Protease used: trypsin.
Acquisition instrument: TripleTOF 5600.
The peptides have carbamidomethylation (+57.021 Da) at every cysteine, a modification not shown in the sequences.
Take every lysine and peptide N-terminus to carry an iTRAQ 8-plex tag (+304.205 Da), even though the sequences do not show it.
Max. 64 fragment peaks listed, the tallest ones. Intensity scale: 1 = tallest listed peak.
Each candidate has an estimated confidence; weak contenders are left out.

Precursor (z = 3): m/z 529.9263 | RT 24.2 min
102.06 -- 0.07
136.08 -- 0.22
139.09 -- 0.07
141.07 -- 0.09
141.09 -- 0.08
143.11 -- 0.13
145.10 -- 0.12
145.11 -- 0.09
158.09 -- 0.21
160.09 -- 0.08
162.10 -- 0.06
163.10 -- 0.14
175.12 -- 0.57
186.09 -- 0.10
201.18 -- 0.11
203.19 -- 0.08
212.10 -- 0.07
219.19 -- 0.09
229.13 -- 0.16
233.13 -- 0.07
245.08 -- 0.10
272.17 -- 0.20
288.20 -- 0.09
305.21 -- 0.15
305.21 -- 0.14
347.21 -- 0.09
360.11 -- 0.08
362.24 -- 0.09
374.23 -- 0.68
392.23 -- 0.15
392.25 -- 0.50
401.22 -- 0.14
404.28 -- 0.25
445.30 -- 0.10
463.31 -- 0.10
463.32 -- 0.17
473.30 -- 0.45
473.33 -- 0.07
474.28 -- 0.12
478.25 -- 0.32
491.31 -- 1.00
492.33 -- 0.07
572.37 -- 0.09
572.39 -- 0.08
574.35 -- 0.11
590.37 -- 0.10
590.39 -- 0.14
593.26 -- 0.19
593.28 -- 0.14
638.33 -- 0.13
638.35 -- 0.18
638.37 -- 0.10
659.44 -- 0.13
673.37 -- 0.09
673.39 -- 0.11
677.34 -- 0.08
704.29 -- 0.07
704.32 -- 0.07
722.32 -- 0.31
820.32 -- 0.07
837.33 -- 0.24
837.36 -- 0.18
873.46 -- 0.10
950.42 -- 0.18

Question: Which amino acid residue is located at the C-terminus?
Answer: Arginine, symbol R.

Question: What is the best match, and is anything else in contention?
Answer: SVM(ox)IDEDMTAR
Posterior probability: 99%
Not ruled out: nothing close

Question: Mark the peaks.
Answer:
175.12 → y1
347.21 → y3
478.25 → y4
593.28 → y5
722.32 → y6
837.33 → y7
950.42 → y8
392.25 → b1
491.31 → b2
638.35 → b3
158.09 → y1-NH3
229.13 → y2-NH3
704.29 → y6-H2O
820.32 → y7-NH3
473.30 → b2-H2O
574.35 → b3-CH4SO
463.32 → a2
305.21 → intact tag